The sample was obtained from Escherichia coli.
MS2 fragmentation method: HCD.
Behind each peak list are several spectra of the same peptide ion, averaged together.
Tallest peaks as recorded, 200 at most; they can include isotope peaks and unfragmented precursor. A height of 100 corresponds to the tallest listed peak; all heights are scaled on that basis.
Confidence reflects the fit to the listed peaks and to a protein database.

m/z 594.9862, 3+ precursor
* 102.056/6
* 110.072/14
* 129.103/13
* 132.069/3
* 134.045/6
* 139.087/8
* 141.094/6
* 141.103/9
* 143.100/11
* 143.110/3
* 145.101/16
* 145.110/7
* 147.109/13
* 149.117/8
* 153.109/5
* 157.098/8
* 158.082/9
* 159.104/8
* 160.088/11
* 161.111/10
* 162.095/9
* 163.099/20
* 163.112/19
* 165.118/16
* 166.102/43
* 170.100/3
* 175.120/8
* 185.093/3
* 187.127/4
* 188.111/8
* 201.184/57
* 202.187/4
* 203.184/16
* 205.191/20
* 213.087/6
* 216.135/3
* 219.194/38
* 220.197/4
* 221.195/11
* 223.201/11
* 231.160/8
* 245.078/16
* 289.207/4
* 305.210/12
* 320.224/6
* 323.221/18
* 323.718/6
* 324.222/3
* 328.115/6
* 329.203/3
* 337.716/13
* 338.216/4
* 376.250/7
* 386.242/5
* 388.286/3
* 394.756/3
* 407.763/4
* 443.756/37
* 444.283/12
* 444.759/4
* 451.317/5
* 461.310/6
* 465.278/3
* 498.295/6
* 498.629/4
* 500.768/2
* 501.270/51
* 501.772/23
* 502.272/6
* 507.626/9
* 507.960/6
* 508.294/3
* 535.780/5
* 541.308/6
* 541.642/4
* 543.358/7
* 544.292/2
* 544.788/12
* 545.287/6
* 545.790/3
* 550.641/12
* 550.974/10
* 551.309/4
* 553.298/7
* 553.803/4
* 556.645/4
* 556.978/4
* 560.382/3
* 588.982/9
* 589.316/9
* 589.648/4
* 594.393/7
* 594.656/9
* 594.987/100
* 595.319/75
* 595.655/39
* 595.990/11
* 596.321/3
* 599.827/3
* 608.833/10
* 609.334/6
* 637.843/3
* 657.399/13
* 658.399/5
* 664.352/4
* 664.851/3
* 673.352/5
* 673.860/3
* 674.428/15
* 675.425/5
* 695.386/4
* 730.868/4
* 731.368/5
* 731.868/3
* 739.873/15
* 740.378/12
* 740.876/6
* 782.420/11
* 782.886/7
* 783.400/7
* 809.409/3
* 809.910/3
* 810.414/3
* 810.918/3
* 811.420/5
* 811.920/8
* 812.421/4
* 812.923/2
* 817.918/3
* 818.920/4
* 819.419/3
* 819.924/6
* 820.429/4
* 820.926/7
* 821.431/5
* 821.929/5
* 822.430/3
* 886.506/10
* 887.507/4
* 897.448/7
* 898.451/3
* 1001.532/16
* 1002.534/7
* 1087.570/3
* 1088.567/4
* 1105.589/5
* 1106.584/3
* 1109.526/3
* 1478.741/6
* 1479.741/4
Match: (itraq8)-RVNPDDSK(itraq8)ED, probability 0.99
PTMs: an iTRAQ 8-plex tag on the N-terminus and an iTRAQ 8-plex tag on K8; Elemental formula: C60[13C]14H123N21[15N]2O27; Theoretical neutral mass: 1781.9369 Da; Protein: 30S ribosome-binding factor (rbfA, P0A7G2); Order not shown by the fragments: K8-E9
Peak annotations: 102.056: imm E, 134.045: y1, 231.160: b1^2, 245.078: y2-H2O, 305.210: tag ion, 328.115: int. PDD, 329.203: b3-NH3^2, 337.716: b3^2, 338.216: b3^2 iso1, 386.242: b4^2, 443.756: b5^2, 461.310: b1, 501.270: b6^2, 501.772: b6^2 iso1, 502.272: b6^2 iso2, 535.780: b7-H2O^2, 543.358: b2-NH3, 544.788: b7^2, 545.287: b7^2 iso1, 545.790: b7^2 iso2, 560.382: b2, 588.982: parent-H2O^3, 589.316: parent-H2O^3 iso1, 589.648: parent-H2O^3 iso2, 594.987: parent^3, 595.319: parent^3 iso1, 595.655: parent^3 iso2, 595.990: parent^3 iso3, 657.399: b3-NH3, 658.399: b3-NH3 iso1, 674.428: b3, 675.425: b3 iso1, 695.386: y3, 782.420: y4, 886.506: b5, 887.507: b5 iso1, 897.448: y5, 898.451: y5 iso1, 1001.532: b6, 1002.534: b6 iso1, 1088.567: b7, 1109.526: y7